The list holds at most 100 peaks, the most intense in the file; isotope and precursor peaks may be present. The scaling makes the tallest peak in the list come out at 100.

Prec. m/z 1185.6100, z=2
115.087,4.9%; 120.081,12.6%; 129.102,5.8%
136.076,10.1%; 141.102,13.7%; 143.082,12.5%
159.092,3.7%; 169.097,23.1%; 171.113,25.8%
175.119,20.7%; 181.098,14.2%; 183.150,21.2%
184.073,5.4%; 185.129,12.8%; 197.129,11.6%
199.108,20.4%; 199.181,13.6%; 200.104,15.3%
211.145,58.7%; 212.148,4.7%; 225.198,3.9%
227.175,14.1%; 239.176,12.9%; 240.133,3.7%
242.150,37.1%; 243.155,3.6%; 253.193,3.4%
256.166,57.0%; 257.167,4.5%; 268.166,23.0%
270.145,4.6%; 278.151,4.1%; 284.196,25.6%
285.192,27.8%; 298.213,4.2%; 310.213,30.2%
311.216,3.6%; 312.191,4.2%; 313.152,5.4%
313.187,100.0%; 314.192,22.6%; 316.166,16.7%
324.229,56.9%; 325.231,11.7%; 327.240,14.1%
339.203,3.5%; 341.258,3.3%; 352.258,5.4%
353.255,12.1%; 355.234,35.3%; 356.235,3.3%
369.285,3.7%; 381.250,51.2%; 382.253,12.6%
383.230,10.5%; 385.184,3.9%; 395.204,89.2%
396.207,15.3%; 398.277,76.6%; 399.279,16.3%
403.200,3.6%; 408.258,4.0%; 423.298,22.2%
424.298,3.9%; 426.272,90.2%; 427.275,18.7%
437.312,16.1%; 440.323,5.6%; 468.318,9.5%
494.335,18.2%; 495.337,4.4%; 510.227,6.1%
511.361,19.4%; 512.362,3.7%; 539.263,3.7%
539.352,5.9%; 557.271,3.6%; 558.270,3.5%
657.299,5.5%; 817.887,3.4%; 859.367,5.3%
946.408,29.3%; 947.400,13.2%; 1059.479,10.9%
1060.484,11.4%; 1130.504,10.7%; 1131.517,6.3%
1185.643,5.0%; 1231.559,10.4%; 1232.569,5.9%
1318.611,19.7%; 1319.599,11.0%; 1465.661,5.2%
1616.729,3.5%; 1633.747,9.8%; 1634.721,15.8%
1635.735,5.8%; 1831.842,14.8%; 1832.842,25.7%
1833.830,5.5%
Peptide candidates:
1. AALLGLPTPAFSTALSW[+15.9949]FDGYR, probability 0.90
Mods: oxidation on W17
Elemental formula: C112H164N26O31
Mass error: -0.1 ppm
Explained intensity: 51%
Bonds covered: 16 of 21
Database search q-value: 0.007
Protein match: 6-phosphogluconate dehydrogenase, decarboxylating (ppm-2, Q7SFZ4)
Protein positions: 415-436
Organism: Neurospora crassa
Observed mass: 2369.205 Da
Order not fixed by the main ion series: L4-G5, P7-T8, P9-A10, G20-Y21
Marked peaks: 115.087 -> a2, 120.081 -> F immonium, 136.076 -> Y immonium, 143.082 -> b2, 159.092 -> W immonium, 175.119 -> y1, 256.166 -> b3, 257.167 -> b3 iso1, 268.166 -> internal GLP, 270.145 -> internal TPA, 284.196 -> internal LLG, 298.213 -> internal ALL, 312.191 -> internal LPT, 316.166 -> internal PAF, 355.234 -> internal ALLG, 356.235 -> internal ALLG iso1, 381.250 -> internal LGLP, 382.253 -> internal LGLP iso1, 395.204 -> y3, 396.207 -> y3 iso1, 398.277 -> a5, 399.279 -> a5 iso1, 408.258 -> b5-H2O, 426.272 -> b5, 427.275 -> b5 iso1, 510.227 -> y4, 511.361 -> a6, 512.362 -> a6 iso1, 539.352 -> b6, 657.299 -> y5, 859.367 -> y6, 946.408 -> y7, 1059.479 -> y8, 1060.484 -> y8 iso1, 1130.504 -> y9, 1131.517 -> y9 iso1, 1231.559 -> y10, 1232.569 -> y10 iso1, 1318.611 -> y11, 1465.661 -> y12, 1616.729 -> y14-NH3, 1633.747 -> y14, 1831.842 -> y16, 1832.842 -> y16 iso1, 1833.830 -> y16 iso2

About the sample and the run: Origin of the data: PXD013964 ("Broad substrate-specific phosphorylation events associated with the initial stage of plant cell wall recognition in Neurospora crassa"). Organism: Neurospora crassa. Conditions of this sample: strain: FGSC 2489; genotype: wild type; medium: Vogel's salts, pre-grown on 2% sucrose; treatment: D-galacturonic acid + L-rhamnose; dose: 1 mM each; time: 2 minute. Protease used: trypsin. The spectra were recorded on Q Exactive.